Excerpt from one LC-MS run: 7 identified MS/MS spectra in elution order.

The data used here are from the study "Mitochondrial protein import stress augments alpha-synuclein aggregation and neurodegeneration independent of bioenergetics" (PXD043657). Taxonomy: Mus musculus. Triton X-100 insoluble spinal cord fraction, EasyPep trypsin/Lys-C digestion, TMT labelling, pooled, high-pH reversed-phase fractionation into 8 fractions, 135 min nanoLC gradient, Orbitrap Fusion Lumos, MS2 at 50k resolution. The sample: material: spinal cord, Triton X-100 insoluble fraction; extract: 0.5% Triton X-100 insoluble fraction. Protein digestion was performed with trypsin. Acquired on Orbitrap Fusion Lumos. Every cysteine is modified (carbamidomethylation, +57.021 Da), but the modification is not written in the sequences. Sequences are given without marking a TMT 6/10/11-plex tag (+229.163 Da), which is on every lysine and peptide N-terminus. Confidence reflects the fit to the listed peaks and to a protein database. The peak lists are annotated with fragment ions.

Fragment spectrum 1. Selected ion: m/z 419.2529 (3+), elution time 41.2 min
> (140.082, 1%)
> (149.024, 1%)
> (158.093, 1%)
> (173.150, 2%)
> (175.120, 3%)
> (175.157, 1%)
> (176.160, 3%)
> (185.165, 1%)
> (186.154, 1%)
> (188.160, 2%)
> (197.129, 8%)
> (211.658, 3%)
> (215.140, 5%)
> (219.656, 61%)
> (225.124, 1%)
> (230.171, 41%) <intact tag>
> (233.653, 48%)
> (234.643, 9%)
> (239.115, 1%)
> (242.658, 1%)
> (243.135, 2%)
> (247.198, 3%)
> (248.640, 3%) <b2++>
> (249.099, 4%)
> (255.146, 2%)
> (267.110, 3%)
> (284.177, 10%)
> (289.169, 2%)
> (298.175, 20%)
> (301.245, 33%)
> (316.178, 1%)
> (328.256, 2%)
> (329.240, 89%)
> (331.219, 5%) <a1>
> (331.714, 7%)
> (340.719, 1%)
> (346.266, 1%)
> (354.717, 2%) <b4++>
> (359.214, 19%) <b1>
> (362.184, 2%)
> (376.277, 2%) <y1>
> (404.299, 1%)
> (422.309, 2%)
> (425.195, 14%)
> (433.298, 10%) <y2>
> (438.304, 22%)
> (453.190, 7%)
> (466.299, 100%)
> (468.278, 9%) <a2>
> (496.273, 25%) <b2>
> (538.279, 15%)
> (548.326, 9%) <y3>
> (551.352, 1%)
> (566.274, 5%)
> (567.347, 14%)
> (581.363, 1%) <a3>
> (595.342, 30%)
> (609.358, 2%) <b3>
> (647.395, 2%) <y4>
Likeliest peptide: EHLVDGK (90%)
Precursor mass error: +2.5 ppm
Bonds covered: 6 of 6
Organism: Mus musculus

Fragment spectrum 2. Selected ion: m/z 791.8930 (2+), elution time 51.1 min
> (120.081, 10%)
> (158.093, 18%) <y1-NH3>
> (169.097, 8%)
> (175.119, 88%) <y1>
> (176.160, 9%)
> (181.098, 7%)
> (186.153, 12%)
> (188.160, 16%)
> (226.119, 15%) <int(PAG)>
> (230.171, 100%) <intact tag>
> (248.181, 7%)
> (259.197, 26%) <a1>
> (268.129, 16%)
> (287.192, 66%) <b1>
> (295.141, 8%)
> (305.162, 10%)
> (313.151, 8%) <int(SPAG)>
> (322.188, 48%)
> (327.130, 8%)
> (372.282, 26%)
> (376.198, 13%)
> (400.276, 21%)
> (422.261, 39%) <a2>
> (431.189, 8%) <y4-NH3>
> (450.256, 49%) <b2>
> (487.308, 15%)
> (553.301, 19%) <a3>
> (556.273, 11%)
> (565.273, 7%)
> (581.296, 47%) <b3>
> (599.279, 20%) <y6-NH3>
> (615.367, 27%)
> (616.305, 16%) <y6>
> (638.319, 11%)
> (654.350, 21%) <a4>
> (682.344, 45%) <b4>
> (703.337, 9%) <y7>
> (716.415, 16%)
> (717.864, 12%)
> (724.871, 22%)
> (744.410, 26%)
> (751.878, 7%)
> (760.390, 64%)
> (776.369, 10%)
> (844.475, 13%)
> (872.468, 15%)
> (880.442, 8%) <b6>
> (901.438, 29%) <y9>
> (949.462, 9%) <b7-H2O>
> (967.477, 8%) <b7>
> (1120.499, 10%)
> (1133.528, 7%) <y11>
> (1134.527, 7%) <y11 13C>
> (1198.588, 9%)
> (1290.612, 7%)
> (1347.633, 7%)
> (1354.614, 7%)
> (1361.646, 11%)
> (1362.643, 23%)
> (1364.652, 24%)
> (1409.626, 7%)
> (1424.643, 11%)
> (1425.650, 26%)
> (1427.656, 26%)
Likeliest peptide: GYMTPTSPAGSER (99%)
Precursor mass error: +3.4 ppm
Bonds covered: 7 of 12
Organism: Mus musculus
Probable second peptide in the scan: GISQEQM(+15.99)NEFR (2+), giving 322.188 [y2] | 400.276 [b2] | 487.308 [b3] | 565.273 [y4] | 615.367 [b4] | 744.410 [b5] | 872.468 [b6]

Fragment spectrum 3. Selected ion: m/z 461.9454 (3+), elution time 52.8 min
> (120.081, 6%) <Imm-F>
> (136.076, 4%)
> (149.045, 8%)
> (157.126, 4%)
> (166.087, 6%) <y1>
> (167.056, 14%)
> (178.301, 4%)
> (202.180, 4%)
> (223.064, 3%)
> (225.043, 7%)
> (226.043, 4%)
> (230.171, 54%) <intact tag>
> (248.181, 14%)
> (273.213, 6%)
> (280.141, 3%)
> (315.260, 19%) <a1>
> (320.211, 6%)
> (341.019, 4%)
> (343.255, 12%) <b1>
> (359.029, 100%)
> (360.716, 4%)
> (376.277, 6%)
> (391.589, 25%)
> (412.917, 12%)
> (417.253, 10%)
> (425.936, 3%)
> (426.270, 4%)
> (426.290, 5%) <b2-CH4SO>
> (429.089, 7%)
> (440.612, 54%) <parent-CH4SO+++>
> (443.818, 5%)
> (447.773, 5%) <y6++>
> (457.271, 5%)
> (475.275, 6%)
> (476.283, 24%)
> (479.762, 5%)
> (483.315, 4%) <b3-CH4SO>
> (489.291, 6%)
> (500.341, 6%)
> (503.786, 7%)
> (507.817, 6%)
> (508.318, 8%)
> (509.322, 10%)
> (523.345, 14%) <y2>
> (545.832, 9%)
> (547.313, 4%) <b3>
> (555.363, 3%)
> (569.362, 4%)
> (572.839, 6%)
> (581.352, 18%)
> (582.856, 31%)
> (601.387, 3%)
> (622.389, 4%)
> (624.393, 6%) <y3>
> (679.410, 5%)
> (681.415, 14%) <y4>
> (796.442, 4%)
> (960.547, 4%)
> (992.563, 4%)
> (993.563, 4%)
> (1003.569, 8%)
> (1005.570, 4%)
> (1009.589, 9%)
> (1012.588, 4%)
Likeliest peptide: LM(+15.99)GRGTKF (90%)
Precursor mass error: +2.4 ppm
Bonds covered: 7 of 7
Organism: Mus musculus

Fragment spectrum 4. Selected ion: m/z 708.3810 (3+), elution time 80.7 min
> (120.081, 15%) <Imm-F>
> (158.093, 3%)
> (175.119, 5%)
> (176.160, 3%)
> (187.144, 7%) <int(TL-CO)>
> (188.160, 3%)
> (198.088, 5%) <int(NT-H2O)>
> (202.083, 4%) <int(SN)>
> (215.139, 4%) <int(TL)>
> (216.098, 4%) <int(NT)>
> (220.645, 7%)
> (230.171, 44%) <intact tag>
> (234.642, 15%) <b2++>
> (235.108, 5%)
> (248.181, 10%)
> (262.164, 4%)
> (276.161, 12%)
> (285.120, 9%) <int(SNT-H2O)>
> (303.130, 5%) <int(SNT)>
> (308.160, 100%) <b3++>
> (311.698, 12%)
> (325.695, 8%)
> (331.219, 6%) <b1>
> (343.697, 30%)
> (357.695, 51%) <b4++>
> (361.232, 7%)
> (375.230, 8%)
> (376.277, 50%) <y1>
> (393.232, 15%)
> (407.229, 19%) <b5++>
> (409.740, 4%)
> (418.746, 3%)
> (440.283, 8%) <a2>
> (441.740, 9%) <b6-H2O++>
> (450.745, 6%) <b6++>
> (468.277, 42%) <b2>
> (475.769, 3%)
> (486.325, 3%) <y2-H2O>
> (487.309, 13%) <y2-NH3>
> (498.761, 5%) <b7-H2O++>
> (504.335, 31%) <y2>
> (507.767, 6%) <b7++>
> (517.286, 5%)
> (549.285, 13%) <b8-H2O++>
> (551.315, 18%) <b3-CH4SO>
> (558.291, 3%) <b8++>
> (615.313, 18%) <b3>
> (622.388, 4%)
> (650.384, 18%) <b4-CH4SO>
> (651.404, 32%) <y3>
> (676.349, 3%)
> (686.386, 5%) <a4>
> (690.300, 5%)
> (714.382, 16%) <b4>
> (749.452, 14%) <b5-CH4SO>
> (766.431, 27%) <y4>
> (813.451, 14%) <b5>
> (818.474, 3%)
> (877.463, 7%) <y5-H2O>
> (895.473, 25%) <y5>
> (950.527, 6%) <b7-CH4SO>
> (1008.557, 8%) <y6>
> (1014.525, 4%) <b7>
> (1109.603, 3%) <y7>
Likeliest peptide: THM(+15.99)VVSNTLEDFQK (99%)
Precursor mass error: +3.6 ppm
Bonds covered: 13 of 13
Organism: Mus musculus

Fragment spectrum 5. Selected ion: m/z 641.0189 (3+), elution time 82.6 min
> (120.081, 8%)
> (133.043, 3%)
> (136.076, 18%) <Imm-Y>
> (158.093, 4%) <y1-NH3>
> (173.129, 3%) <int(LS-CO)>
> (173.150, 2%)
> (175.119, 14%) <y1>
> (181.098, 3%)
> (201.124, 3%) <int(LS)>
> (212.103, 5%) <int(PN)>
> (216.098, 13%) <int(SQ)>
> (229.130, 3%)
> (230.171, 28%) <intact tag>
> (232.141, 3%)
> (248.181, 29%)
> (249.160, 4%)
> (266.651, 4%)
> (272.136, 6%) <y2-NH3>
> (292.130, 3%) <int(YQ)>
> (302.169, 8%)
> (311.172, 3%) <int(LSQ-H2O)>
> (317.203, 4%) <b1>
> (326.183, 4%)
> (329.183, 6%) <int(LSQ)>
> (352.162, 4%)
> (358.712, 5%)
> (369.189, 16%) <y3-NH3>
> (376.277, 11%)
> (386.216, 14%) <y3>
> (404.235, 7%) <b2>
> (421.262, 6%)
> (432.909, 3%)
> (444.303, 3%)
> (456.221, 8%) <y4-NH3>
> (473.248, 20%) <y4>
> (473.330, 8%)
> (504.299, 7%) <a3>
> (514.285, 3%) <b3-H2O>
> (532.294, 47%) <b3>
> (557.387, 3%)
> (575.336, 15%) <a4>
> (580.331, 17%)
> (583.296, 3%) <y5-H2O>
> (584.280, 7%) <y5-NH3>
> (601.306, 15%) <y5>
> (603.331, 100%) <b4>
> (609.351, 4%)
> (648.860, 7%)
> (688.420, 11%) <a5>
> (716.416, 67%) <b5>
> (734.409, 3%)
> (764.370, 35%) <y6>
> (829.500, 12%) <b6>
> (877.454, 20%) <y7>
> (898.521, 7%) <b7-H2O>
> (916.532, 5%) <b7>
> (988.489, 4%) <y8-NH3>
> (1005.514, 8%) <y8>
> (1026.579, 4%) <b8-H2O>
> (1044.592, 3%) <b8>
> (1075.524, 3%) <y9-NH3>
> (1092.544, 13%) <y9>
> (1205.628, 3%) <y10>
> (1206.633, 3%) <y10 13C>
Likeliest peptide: SSQALLSQLYQSPNR (99%)
Precursor mass error: +4.2 ppm
Bonds covered: 13 of 14
Organism: Mus musculus

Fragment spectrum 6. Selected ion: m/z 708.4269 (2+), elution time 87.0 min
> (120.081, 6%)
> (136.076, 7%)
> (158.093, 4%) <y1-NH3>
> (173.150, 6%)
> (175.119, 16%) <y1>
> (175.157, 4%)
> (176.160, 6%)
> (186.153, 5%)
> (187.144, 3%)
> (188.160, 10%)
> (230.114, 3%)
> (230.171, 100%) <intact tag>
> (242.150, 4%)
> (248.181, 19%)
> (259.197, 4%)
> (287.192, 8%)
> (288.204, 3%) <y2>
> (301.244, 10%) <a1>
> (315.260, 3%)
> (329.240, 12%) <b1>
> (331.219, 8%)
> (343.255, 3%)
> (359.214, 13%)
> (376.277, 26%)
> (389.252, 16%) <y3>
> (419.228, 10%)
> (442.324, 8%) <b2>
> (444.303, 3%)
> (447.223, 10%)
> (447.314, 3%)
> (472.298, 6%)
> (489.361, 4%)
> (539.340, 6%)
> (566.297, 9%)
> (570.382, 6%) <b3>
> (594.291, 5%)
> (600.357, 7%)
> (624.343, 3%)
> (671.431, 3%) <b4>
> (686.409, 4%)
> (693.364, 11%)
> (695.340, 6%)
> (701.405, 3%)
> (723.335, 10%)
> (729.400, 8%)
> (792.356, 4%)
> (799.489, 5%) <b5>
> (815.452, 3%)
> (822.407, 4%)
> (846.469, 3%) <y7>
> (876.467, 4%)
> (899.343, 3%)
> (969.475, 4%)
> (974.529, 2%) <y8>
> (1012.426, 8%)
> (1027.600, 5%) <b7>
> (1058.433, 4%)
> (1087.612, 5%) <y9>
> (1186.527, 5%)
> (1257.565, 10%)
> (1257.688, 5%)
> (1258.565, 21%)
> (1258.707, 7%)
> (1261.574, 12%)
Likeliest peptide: VLQTQLDTLR (99%)
Precursor mass error: +3.2 ppm
Bonds covered: 8 of 9
Organism: Mus musculus
Probable second peptide in the scan: ELQEFYK (2+), giving 376.277 [y1] | 472.298 [b2] | 539.340 [y2] | 600.357 [b3] | 686.409 [y3] | 729.400 [b4] | 815.452 [y4] | 876.467 [b5]

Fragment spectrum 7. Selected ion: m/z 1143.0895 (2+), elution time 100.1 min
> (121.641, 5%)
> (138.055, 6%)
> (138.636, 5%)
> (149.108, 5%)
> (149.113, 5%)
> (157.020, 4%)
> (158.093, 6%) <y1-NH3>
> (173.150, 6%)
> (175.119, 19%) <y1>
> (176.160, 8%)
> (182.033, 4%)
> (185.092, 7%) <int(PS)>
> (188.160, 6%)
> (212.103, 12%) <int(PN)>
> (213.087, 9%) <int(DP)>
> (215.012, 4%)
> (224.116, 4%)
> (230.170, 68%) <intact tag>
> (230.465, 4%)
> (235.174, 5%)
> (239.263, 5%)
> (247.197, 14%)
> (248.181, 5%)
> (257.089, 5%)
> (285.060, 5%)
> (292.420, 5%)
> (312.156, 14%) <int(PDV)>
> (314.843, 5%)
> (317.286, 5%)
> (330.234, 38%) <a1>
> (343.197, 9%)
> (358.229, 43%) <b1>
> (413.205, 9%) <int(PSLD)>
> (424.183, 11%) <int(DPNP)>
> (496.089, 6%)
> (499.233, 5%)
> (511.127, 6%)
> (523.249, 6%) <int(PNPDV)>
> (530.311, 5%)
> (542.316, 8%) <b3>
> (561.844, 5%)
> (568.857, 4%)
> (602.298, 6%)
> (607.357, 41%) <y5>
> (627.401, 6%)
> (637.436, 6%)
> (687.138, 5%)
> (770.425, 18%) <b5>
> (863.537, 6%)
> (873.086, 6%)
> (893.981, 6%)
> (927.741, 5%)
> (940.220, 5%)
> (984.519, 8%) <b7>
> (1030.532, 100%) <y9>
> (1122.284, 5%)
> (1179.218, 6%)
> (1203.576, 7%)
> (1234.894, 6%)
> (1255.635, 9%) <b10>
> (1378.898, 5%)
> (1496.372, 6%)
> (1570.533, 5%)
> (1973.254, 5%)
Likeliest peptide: QPSLDVDVGDPNPDVVSFR (90%)
Precursor mass error: +4.6 ppm
Bonds covered: 7 of 18
Organism: Mus musculus